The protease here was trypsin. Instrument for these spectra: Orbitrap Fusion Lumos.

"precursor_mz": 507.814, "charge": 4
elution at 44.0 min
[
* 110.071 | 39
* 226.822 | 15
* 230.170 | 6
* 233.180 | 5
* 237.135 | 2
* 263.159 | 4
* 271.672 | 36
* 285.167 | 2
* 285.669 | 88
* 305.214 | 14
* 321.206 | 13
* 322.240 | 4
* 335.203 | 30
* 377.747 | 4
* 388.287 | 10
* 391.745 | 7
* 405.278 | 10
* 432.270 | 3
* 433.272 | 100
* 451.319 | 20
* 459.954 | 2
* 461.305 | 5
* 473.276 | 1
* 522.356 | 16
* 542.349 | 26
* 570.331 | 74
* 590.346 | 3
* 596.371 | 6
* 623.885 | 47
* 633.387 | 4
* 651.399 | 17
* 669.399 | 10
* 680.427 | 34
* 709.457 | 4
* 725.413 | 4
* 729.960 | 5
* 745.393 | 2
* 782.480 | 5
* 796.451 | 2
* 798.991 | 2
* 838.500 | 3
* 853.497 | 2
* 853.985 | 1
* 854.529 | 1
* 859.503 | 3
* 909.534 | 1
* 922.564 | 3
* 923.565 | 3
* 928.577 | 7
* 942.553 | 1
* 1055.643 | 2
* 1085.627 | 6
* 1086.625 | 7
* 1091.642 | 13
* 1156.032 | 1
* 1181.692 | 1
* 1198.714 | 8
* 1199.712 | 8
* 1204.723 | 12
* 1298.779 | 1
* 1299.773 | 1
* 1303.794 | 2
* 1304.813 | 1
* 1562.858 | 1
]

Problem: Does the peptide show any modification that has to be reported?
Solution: Yes, the following: a TMTpro tag on the N-terminus, a TMTpro tag on K6 and a TMTpro tag on K9.

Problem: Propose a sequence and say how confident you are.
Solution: (tmtpro)-QHVIYK(tmtpro)EAK(tmtpro) (almost certain)

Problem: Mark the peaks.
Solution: 110.071 immonium H; 237.135 HV internal; 285.669 b2++; 305.214 cleaved tag; 335.203 b3++; 391.745 b4++; 405.278 a1; 433.272 b1; 451.319 y1; 459.954 b6+++; 473.276 b5++; 522.356 y2; 542.349 y4++; 570.331 b2; 596.371 YK(tmtpro) internal; 623.885 y5++; 633.387 y3-H2O; 651.399 y3; 669.399 b3; 680.427 y6++; 709.457 IYK(tmtpro) internal; 725.413 YK(tmtpro)E internal; 729.960 y7++; 782.480 b4; 796.451 YK(tmtpro)EA internal; 838.500 IYK(tmtpro)E internal

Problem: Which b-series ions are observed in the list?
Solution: b1, b2, b3, b4, b5 and b6.